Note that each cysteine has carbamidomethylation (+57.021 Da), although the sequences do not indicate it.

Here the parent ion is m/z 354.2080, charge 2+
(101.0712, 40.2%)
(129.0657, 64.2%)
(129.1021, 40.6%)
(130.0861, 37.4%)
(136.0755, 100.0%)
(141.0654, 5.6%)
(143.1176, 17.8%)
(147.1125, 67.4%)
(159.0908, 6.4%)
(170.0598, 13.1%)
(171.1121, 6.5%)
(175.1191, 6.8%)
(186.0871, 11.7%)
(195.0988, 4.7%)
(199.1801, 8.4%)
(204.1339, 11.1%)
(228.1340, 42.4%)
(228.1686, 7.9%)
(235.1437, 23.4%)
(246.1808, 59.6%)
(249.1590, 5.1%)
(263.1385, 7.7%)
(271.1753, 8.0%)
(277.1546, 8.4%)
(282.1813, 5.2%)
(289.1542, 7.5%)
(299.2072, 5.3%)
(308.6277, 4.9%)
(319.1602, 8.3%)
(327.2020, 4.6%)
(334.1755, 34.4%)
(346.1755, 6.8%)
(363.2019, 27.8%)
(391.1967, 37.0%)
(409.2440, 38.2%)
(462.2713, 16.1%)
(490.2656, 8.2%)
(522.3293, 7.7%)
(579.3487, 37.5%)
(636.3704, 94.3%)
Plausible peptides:
#1 AGGLYVK | 99%
Mods: none
Formula: C33H54N8O9
Monoisotopic mass: 706.4014 Da
Intensity explained: 83%
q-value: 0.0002
Protein match: chitinase (LOC106577510, A0A1S3N6L1)
Residues: 429-435
Species: Salmo salar
Annotation: 136.0755 (imm. Y) | 636.3704 (y6) | 147.1125 (y1) | 129.0657 (b2) | 246.1808 (y2) | 228.1340 (int GGL) | 129.1021 (y1-H2O) | 101.0712 (a2) | 409.2440 (y3) | 579.3487 (y5) | 130.0861 (y1-NH3) | 391.1967 (int GGLY) | 334.1755 (int GLY) | 235.1437 (int YV-CO) | 143.1176 (int GL-CO) | 186.0871 (b3) | 277.1546 (int LY) | 228.1686 (y2-H2O) | 522.3293 (y4) | 263.1385 (int YV) | 171.1121 (int GL) | 249.1590 (int LY-CO)

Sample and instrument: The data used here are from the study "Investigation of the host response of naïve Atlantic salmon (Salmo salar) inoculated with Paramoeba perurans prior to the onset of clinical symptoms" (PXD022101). The sample under study is from Salmo salar. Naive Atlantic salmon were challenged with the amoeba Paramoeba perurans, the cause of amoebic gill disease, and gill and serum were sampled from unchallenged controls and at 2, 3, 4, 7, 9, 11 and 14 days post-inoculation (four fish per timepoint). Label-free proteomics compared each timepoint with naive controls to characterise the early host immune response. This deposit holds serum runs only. The peptides come from proteins digested with trypsin. Peptides were fragmented with HCD and the spectra were recorded on Q Exactive.